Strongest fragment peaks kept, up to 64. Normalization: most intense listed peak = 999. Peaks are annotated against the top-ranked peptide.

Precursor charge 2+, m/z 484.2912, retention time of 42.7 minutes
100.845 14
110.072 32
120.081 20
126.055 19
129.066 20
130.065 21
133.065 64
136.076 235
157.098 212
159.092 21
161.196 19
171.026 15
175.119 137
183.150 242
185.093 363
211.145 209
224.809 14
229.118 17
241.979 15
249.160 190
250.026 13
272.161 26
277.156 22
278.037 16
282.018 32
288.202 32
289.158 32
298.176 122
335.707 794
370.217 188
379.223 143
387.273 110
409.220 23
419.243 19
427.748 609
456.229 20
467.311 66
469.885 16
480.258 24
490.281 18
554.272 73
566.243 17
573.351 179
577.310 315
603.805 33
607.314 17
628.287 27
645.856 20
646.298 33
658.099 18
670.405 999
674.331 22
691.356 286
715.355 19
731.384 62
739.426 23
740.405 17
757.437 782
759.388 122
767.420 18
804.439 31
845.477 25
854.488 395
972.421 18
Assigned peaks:
m/z 670.405: y5
m/z 335.707: y5 2+
m/z 757.437: y6
m/z 427.748: y7 2+
m/z 854.488: y7
m/z 185.093: internal-PS
m/z 183.150: a2
m/z 157.098: internal-PS-CO
m/z 211.145: b2
m/z 370.217: y6-H2O 2+
m/z 573.351: y4
m/z 379.223: y6 2+
m/z 175.119: y1
m/z 298.176: b3
m/z 387.273: y3
m/z 288.202: y2
m/z 739.426: y6-H2O
m/z 159.092: immonium W
m/z 740.405: y6-NH3
Sequence: LPSPWVLR
Posterior probability: 99%
Runners-up: none
Modified residues: none
Calculated mass: 966.5651 Da
Intensity explained: 72%
From protein: Protein phosphatase 1 regulatory subunit 26 (PPP1R26, Q5T8A7)
Location: 1036-1043
Species: Homo sapiens
Measured neutral mass: 966.568 Da

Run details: Taxon: Homo sapiens. Experimental condition: strain: U2OS; material: cells; method: Q Exactive HF; fraction: F6. The proteins had been digested by trypsin. Fragmentation technique: HCD.